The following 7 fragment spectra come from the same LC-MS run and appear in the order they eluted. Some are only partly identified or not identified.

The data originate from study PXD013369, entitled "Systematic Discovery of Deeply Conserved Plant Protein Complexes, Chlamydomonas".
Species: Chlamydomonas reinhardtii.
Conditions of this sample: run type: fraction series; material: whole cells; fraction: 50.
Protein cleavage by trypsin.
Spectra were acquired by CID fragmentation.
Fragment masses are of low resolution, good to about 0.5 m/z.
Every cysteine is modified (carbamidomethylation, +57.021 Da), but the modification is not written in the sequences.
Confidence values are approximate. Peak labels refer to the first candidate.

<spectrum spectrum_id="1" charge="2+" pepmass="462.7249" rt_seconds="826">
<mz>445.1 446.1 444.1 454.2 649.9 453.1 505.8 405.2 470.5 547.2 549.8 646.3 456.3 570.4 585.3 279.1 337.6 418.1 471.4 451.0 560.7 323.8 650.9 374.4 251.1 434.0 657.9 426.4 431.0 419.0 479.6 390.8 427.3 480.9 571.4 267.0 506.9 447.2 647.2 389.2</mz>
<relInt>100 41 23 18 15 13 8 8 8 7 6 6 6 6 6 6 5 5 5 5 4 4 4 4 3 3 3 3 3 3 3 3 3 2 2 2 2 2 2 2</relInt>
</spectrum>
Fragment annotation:
a2	251.1
b2	279.1
y6^2+	405.2
y3	418.1
y4	547.2
y5	646.3
y5 isotope	647.2
Suggested sequence: DYVEKDR (prob. 0.60)

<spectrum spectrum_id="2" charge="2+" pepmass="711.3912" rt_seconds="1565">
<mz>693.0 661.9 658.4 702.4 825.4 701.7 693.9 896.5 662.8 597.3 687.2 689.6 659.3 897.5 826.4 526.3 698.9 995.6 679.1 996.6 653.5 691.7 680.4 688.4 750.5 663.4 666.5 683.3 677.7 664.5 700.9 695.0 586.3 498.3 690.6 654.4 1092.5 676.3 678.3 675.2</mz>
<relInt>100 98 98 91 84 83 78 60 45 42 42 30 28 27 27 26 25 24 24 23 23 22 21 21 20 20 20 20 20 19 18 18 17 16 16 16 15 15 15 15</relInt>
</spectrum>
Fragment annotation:
a7 or y11^2+	498.3
b7	526.3
y6	586.3
b8	597.3
y16^2+	661.9
b9-H2O	676.3
p-H2O^2+	702.4
y9	825.4
y9 isotope	826.4
y10	896.5
y10 isotope	897.5
y11	995.6
Suggested sequence: VGAAGAVAPAAPGEGVK (prob. 0.80)

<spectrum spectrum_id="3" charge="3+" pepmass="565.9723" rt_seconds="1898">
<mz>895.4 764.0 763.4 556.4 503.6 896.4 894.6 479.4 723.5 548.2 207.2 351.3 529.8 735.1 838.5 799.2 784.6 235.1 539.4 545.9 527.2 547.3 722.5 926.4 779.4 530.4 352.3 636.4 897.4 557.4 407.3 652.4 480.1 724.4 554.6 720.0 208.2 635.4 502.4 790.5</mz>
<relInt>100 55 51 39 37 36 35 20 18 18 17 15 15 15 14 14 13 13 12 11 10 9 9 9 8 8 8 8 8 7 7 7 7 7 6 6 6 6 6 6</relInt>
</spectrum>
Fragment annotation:
y5	539.4
y6-NH3	635.4
y6	652.4
y7	723.5
y7 isotope	724.4
y16^2+	735.1
y17^2+	784.6
y8	838.5
Suggested sequence: KVASGDASAADALAAHLK (prob. 0.90)
Calculated monoisotopic mass: 1694.8951 Da | Intensity explained: 13% | Protein match: Elongation factor 3 (CHLRE_04g222700v5, A8ISZ1) | Taxon: Chlamydomonas reinhardtii | Termini: one end was not made by the enzyme

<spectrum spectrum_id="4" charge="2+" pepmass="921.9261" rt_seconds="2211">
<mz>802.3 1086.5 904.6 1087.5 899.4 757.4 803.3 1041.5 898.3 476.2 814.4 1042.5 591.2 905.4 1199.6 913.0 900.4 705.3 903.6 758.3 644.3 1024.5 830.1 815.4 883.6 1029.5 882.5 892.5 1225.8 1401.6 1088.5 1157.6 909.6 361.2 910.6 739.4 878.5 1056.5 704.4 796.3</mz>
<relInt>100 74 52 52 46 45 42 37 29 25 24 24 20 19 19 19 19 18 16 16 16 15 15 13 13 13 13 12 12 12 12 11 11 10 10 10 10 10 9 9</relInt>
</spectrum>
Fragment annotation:
y3	361.2
y4	476.2
y5	591.2
b6	644.3
y6	705.3
b7-H2O	739.4
b7	757.4
b7 isotope	758.3
b8-H2O	796.3
y7	802.3
y7 isotope	803.3
b8	814.4
b8 isotope	815.4
y15^2+	830.1
y8-H2O	898.3
y8-NH3	899.4
y8-NH3 isotope	900.4
b9-H2O	909.6
p-H2O^2+	913.0
b10-NH3	1024.5
y9	1029.5
b10	1041.5
b10 isotope	1042.5
y10	1086.5
y10 isotope	1087.5
y11	1199.6
y13	1401.6
Suggested sequence: AIQESDIGINPNN(deam)DGER (prob. 0.80); AIQESDIGINPN(deam)NDGER (prob. 0.20)
Protein match: Ribosome-recycling factor, chloroplastic (CHLRE_03g156050v5, A0A2K3DW10) | Taxon: Chlamydomonas reinhardtii

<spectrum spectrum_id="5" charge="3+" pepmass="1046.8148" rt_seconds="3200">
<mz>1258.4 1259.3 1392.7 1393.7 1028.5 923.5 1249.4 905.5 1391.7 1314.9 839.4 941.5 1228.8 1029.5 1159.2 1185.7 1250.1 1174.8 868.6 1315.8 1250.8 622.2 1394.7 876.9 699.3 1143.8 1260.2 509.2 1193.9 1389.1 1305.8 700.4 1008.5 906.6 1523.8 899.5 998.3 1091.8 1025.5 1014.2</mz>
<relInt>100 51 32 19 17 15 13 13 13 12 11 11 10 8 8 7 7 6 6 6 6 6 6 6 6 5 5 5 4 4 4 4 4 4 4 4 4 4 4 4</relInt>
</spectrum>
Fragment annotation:
b4	509.2
b5	622.2
y22^3+	839.4
y23^3+	876.9
y7	899.5
y15-H2O^2+	905.5
y20^2+	1159.2
y22-H2O^2+ or y22-NH3^2+	1249.4
y22^2+	1258.4
y23-H2O^2+	1305.8
y23^2+	1314.9
Suggested sequence: DDMFLPTGTDESDKLAEIMKEHWANDK as its M+2 isotope (prob. 0.60)

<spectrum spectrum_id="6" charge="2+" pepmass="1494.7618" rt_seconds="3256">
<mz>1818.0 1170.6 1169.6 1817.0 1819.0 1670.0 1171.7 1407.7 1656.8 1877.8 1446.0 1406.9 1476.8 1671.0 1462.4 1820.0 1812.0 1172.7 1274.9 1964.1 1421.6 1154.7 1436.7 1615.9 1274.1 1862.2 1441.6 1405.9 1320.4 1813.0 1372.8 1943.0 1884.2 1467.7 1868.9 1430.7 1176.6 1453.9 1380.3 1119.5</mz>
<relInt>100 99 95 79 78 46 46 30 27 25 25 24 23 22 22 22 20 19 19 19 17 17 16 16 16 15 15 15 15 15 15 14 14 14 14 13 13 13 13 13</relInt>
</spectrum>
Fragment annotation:
y10	1119.5
b11	1176.6
b13	1372.8
b27^2+	1421.6
y13	1446.0
y15	1615.9
y17	1812.0
y17 isotope	1813.0
y18	1943.0
b19-H2O	1964.1
Suggested sequence: NVNLPGVHVDMPVLGPNDINDVQNFAAK as its M+1 isotope (prob. 0.65)

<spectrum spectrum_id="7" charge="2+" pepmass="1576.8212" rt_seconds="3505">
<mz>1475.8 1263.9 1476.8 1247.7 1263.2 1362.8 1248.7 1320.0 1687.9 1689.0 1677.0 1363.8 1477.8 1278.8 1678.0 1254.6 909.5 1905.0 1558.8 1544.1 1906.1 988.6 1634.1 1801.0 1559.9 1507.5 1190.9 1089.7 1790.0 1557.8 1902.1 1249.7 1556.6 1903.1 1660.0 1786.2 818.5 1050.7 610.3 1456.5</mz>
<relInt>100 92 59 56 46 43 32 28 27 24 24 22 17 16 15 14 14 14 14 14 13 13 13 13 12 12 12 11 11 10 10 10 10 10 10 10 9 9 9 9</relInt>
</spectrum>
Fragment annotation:
b7-NH3	610.3
y7	818.5
b10	909.5
y9 or b11-H2O	988.6
y10	1089.7
y11	1190.9
y12	1247.7
y12 isotope	1248.7
y24^2+	1263.2
y25^2+	1320.0
y13	1362.8
y13 isotope	1363.8
y14	1475.8
y14 isotope	1476.8
b17-NH3	1660.0
b17	1677.0
b17 isotope	1678.0
y16	1687.9
y16 isotope	1689.0
b18	1790.0
y17	1801.0
y18	1902.1
y18 isotope	1903.1
b19	1905.0
b19 isotope	1906.1
Suggested sequence: AAVSNALPGQPDETLLVLDGTTGLNMLNQAK as its M+1 isotope (prob. 0.90)
Calculated monoisotopic mass: 3150.6231 Da | Intensity explained: 71% | Protein match: SRP54-type proteins GTP-binding domain-containing protein (CHLRE_05g241450v5, A0A2K3DT85) | Taxon: Chlamydomonas reinhardtii